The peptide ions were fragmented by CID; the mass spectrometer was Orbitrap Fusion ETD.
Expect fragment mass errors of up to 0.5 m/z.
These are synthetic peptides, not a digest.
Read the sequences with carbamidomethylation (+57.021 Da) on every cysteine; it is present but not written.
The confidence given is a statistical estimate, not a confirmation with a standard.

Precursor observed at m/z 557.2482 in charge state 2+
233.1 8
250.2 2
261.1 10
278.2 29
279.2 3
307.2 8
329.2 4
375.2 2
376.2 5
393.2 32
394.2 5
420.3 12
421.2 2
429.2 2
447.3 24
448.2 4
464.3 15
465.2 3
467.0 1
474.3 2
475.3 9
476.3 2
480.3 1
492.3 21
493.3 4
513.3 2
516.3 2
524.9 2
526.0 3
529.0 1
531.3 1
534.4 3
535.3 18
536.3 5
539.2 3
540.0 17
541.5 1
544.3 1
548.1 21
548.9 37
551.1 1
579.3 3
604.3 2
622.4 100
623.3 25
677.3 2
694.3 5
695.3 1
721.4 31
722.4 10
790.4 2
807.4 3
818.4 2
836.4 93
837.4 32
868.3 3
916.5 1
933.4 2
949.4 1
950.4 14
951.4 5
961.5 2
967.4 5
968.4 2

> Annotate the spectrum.
* 307.2 = y2
* 420.3 = y3
* 535.3 = y4
* 622.4 = y5
* 721.4 = y6
* 836.4 = y7
* 278.2 = b2
* 393.2 = b3
* 492.3 = b4
* 579.3 = b5
* 694.3 = b6
* 807.4 = b7
* 967.4 = b8
* 261.1 = b2-NH3
* 376.2 = b3-NH3
* 475.3 = b4-NH3
* 790.4 = b7-NH3
* 250.2 = a2
* 464.3 = a4
* 950.4 = y8 or b8-NH3
* 548.1 = parent-H2O^2+
* 394.2 = b3 isotope
* 421.2 = y3 isotope
* 476.3 = b4-NH3 isotope
* 493.3 = b4 isotope
* 536.3 = y4 isotope
* 623.3 = y5 isotope
* 695.3 = b6 isotope
* 722.4 = y6 isotope
* 837.4 = y7 isotope
* 968.4 = b8 isotope

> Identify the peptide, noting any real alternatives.
YNDVSDLCK, probability 0.99